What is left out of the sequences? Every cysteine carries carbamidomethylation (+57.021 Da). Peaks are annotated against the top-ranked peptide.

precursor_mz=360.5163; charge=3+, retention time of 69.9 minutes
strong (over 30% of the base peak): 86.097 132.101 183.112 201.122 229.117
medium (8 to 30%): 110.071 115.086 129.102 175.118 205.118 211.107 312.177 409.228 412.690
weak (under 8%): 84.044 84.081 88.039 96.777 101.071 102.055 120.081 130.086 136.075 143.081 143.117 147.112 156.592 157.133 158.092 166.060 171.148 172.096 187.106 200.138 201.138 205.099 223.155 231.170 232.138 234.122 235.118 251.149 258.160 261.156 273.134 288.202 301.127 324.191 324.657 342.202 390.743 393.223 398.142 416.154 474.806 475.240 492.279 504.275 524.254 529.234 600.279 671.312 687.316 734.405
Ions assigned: 86.097 immonium L/I; 88.039 immonium D; 110.071 immonium H; 115.086 a2; 136.075 immonium Y; 143.081 b2; 156.592 y2(2+); 158.092 y1-NH3; 175.118 y1; 205.118 y3(2+); 312.177 y2; 393.223 b4; 409.228 y3; 412.690 y6(2+); 416.154 internal-HYD; 524.254 y4; 529.234 internal-IHYD; 671.312 b6; 687.316 y5
Candidate: AAIHYDPHR
Confidence in the match: 99%
Modifications: none
Elemental formula: C48H70N16O13
Calculated mass: 1078.5308 Da
Precursor error: -3.5 ppm
Explained intensity: 34%
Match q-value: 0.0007
Measured neutral mass: 1078.527 Da
Peptide ends: one end was not made by the enzyme
Order not shown by the fragments: none

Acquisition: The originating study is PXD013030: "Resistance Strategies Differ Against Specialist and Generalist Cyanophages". Sample conditions: organism: Synechococcus; treatment: cyanophage infection. Enzyme used for proteolysis: trypsin. MS2 spectra: HCD, acquired on Q Exactive.